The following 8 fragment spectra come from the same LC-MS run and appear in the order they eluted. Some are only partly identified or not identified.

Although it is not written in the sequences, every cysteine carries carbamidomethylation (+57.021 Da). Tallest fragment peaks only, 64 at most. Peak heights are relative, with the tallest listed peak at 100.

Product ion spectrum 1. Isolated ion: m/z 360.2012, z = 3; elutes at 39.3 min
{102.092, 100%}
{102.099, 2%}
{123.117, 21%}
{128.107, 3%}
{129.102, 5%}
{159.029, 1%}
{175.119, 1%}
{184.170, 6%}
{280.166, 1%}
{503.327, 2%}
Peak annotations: nothing assigned
Possible identities: unknown
Measured neutral mass: 1077.582 Da

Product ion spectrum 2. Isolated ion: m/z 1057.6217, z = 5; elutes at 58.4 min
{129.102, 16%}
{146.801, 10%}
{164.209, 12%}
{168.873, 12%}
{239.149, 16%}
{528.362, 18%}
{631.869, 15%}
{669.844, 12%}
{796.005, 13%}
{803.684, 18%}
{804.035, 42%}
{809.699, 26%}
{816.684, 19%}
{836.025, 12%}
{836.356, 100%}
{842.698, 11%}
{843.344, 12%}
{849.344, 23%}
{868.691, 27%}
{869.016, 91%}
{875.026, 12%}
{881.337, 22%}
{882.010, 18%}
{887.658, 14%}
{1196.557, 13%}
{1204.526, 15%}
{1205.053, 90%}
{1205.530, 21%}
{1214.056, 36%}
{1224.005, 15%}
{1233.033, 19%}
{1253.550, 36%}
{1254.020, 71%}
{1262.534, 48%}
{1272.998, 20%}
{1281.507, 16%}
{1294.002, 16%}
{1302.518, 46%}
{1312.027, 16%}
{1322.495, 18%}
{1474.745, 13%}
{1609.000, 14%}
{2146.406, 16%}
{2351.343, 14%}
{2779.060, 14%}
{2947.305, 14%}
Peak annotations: nothing assigned
Possible identities: no reliable match
Measured neutral mass: 5283.072 Da

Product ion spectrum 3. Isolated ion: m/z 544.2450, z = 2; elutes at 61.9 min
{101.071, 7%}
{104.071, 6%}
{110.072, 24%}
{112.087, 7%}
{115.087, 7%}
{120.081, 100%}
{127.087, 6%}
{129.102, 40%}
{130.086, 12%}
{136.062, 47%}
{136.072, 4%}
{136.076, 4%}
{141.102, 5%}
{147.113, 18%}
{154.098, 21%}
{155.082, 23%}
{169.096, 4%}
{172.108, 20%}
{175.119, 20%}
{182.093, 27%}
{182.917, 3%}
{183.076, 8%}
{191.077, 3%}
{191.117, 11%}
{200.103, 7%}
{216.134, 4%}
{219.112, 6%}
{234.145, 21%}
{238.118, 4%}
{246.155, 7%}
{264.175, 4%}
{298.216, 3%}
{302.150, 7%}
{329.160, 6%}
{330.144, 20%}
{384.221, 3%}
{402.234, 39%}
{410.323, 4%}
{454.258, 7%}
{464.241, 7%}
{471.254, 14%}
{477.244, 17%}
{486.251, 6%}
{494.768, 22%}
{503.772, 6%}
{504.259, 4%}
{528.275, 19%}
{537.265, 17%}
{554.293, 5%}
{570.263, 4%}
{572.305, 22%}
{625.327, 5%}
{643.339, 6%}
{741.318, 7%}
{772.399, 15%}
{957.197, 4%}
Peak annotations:
imm. F	120.081
y1-H2O	129.102
y4	402.234
b2-H2O	182.093
y6-H3PO4	572.305
y2	234.145
b3-NH3	330.144
a2	172.108
y1	147.113
y5-H3PO4	471.254
y1-NH3	130.086
int(AF-CO)	191.117
b2-NH3	183.076
b2	200.103
y7	741.318
a1	101.071
b3-H2O	329.160
y7-H3PO4	643.339
int(AF)	219.112
int(PA-CO)	141.102
int(PA)	169.096
y2-H2O	216.134
y4-H2O	384.221
Possible identities:
- QAFATS[Phospho]PASK, fairly high, 95%
Precursor mass error: +0.7 ppm
Cleavages seen: 5 of 9
Protein: Rho family-interacting cell polarization regulator 2 (RIPOR2, Q9Y4F9)
Measured neutral mass: 1086.475 Da
Order not fixed by the main ion series: Q1-A2, A4-S6, P7-A8

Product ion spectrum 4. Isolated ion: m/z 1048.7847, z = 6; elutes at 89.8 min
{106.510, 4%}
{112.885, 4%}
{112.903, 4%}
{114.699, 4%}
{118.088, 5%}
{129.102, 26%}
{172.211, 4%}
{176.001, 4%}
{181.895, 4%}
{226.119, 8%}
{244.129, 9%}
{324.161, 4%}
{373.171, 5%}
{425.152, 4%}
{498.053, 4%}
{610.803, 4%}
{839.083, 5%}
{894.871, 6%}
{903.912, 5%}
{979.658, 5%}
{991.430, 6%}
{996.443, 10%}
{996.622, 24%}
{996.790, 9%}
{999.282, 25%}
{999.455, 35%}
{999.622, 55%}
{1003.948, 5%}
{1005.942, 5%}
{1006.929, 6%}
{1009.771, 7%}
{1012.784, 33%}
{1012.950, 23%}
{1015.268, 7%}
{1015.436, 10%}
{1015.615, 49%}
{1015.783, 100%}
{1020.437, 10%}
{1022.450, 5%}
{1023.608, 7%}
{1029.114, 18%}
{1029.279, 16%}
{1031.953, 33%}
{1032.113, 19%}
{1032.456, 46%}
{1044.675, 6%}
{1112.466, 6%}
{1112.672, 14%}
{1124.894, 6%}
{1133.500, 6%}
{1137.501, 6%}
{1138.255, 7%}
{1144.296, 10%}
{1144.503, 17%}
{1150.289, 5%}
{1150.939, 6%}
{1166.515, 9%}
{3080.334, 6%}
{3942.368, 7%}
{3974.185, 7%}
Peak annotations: nothing assigned
Possible identities: unidentified
Measured neutral mass: 6286.665 Da

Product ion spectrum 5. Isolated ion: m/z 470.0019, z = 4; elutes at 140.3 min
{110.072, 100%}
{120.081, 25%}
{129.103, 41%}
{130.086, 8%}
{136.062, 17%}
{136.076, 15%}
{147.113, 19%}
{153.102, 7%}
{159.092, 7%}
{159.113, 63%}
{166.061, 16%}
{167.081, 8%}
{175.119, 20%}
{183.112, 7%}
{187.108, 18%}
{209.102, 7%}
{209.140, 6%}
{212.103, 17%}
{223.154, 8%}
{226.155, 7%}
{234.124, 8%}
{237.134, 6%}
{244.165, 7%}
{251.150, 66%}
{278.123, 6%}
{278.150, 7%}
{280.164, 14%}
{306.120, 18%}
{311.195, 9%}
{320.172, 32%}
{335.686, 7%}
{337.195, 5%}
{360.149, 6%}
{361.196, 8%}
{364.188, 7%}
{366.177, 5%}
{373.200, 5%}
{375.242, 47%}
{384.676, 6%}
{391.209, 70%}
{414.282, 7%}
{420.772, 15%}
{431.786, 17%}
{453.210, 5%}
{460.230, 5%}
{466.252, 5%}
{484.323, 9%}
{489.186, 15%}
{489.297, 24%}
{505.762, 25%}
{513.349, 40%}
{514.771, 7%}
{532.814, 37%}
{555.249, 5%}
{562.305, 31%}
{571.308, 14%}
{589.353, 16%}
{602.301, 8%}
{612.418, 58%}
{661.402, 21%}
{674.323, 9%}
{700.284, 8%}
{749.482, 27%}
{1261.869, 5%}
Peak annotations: nothing assigned
Possible identities: none found
Measured neutral mass: 1875.978 Da

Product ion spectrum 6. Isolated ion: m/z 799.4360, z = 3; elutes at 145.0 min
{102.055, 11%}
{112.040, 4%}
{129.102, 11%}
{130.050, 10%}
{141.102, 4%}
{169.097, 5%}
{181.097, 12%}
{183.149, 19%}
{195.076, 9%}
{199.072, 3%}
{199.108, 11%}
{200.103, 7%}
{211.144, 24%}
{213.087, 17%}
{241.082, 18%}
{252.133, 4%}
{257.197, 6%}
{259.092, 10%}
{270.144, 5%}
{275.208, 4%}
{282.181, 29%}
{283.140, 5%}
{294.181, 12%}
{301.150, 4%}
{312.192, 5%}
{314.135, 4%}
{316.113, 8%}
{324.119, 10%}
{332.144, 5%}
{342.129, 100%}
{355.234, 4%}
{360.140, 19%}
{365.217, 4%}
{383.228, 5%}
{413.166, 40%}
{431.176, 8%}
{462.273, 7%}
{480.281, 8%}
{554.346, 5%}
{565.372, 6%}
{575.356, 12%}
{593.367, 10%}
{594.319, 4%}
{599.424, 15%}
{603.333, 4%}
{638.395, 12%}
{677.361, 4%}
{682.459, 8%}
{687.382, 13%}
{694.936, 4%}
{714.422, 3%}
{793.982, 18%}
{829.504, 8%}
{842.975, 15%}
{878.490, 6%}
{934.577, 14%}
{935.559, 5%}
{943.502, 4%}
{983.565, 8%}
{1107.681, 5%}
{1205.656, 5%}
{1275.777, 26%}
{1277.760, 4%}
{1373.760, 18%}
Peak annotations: nothing assigned
Possible identities: unidentified
Measured neutral mass: 2395.286 Da

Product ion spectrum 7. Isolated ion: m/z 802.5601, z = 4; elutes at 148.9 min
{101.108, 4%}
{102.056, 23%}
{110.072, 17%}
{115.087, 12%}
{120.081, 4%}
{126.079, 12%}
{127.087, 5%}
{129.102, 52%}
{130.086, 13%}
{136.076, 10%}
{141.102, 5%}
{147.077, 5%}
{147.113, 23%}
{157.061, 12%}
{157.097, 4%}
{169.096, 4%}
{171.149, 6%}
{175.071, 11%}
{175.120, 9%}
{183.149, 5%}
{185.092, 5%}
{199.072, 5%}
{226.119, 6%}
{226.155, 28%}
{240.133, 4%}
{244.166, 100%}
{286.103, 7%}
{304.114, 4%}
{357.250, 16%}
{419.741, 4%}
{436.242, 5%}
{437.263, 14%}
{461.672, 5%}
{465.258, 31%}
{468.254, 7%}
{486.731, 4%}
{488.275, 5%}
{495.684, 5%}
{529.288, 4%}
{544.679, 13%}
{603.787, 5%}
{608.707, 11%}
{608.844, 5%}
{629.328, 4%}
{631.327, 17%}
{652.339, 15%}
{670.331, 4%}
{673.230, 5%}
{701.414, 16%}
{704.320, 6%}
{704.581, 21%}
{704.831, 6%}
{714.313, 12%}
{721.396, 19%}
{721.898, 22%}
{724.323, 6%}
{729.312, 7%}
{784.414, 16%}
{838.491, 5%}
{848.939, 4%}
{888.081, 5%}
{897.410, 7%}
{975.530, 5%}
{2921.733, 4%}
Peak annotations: nothing assigned
Possible identities: no peptide assigned
Measured neutral mass: 3206.211 Da

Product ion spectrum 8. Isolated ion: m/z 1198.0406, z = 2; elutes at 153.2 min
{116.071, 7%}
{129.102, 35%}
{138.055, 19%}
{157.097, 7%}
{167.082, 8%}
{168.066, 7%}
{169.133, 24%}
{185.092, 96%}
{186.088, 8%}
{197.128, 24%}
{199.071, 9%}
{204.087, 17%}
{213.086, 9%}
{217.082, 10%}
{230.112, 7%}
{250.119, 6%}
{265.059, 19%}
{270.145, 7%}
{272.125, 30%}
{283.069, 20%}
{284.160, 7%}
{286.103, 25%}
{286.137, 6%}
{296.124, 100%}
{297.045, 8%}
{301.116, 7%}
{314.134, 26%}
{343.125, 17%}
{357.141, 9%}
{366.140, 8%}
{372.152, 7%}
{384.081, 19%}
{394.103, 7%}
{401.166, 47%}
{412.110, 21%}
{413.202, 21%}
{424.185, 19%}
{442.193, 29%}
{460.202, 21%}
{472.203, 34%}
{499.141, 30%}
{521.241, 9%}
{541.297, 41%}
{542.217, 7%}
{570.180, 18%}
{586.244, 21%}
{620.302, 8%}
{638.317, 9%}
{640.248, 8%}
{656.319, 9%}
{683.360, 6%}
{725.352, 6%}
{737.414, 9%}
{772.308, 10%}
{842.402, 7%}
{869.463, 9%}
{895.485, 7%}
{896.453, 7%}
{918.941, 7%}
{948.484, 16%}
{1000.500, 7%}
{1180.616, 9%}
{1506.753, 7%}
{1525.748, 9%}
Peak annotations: nothing assigned
Possible identities: not identified
Measured neutral mass: 2394.067 Da

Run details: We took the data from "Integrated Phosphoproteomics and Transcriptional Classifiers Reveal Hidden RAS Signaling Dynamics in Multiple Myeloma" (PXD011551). The specimen is from Homo sapiens. Cells lysed in guanidine HCl, trypsin digested, desalted on C18, phosphopeptides enriched by Fe3+-IMAC; nanoLC 3.5 h gradient on C18, Q Exactive Plus, data-dependent HCD, label-free. The sample: health: multiple myeloma; strain: AMO-1; extract: phosphopeptide enrichment (Fe3+-IMAC). The enzyme used for digestion was trypsin. Which instrument and fragmentation? Q Exactive Plus and HCD.